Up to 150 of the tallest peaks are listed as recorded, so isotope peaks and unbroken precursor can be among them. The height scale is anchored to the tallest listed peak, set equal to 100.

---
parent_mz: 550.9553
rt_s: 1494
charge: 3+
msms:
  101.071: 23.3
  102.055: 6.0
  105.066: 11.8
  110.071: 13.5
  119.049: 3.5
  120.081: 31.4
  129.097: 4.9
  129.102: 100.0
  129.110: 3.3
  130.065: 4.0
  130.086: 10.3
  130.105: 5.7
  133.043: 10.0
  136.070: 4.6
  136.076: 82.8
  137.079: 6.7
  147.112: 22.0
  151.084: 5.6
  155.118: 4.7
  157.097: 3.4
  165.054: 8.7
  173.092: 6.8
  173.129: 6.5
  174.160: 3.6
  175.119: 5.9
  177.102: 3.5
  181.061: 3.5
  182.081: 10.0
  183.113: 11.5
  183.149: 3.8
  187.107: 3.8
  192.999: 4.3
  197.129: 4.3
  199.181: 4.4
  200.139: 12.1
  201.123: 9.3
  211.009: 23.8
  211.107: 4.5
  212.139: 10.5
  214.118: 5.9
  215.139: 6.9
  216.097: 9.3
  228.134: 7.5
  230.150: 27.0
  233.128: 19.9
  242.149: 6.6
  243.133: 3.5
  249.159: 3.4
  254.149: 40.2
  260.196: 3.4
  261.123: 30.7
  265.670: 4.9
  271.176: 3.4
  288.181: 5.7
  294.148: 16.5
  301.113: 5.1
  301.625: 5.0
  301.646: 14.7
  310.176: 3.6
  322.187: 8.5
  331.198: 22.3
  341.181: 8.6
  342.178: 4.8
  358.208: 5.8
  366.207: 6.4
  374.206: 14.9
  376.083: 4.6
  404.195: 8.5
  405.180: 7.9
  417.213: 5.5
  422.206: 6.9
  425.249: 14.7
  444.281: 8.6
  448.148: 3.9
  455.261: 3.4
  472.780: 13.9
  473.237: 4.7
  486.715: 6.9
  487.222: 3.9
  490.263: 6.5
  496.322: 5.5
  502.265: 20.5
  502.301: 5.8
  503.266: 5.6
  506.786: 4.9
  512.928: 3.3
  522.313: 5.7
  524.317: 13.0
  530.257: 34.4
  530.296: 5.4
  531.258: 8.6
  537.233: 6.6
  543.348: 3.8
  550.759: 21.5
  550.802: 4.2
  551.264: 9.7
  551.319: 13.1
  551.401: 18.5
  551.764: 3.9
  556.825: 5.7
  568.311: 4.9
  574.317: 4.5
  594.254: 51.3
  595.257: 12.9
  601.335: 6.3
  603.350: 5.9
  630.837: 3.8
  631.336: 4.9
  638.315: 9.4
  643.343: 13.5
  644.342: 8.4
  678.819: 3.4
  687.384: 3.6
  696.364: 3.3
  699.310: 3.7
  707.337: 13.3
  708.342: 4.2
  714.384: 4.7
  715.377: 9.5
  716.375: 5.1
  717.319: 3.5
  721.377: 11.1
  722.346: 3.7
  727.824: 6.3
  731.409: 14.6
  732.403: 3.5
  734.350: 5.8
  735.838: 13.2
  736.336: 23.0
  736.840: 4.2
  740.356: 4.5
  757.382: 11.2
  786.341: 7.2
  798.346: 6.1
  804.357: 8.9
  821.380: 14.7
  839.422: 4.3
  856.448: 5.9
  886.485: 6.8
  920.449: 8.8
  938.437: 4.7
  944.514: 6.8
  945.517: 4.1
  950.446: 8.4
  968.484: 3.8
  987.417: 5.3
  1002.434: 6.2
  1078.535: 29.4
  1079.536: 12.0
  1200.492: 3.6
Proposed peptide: TKPYIQVNIGDQM[Oxidation]K - near certain, 99%
Mods: oxidation on M13; Calculated monoisotopic mass: 1649.8447 Da; Precursor mass error: -0.4 ppm; Bonds covered: 11 of 13; Protein's organism: Xenopus laevis; Residues whose order the peaks leave open: T1-K2, P3-Y4
Peaks accounted for: 101.071 imm Q, 129.102 y1-H2O, 130.086 y1-NH3, 136.076 imm Y, 137.079 imm Y isotope, 147.112 y1, 212.139 b2-H2O, 230.150 b2, 294.148 y2, 301.113 internal GDQ, 310.176 b3-NH3, 342.178 internal QVN, 358.208 y3-CH4SO, 366.207 b6++, 374.206 internal PYI, 404.195 y3-H2O, 405.180 y3-NH3, 422.206 y3, 448.148 internal GDQM[Oxidation], 455.261 internal IQVN, 473.237 b4-NH3, 490.263 b4, 502.265 internal PYIQ, 502.301 internal KPYI, 503.266 internal PYIQ isotope, 530.257 y5-CH4SO, 531.258 y5-CH4SO isotope, 537.233 y4, 594.254 y5, 595.257 y5 isotope, 601.335 internal PYIQV, 603.350 b5, 643.343 y6-CH4SO, 644.342 y6-CH4SO isotope, 707.337 y6, 708.342 y6 isotope, 714.384 b6-NH3, 715.377 internal PYIQVN, 716.375 internal PYIQVN isotope, 731.409 b6, 757.382 y7-CH4SO, 804.357 y7-NH3, 821.380 y7, 856.448 y8-CH4SO, 920.449 y8, 944.514 b8, 945.517 b8 isotope

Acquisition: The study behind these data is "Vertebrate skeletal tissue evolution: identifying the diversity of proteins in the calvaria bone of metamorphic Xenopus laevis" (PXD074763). The sample analysed here came from Xenopus laevis. Sample details: material: calvaria bone (frontoparietal); time: stage NF60 (metamorphic tadpole). Digestion of the proteins employed trypsin. Measured on Q Exactive HF-X (HCD).